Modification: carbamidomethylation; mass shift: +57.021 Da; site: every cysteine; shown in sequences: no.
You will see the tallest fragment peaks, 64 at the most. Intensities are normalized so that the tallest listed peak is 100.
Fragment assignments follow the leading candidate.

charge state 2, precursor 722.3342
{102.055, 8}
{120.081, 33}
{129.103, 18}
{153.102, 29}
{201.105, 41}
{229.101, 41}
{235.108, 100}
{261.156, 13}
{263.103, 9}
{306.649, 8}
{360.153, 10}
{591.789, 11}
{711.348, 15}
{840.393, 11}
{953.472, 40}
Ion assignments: y2 +NK 261.16; y6 711.35; y7 +E 840.39; y8 +L 953.47; b2 +DF 263.10; b3 +P 360.15; y1-H2O 129.10; a2 235.11; int PM-CO 201.11; int PM 229.10; imm(E) 102.06; imm(F) 120.08
Candidate: DFPMLEFMTANK
Conf.: confident, 99%
Modified residues: none
Protein match: Uncharacterized protein (THAPSDRAFT_22483, B8C0M3)

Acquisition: The sample: organism: Thalassiosira pseudonana; strain: CCMP1335; material: whole cells; treatment: zinc added (no cobalt); time: log phase; medium: EDTA-buffered trace metal seawater medium. Proteins were cut into peptides with trypsin. Analysis was carried out on Q Exactive.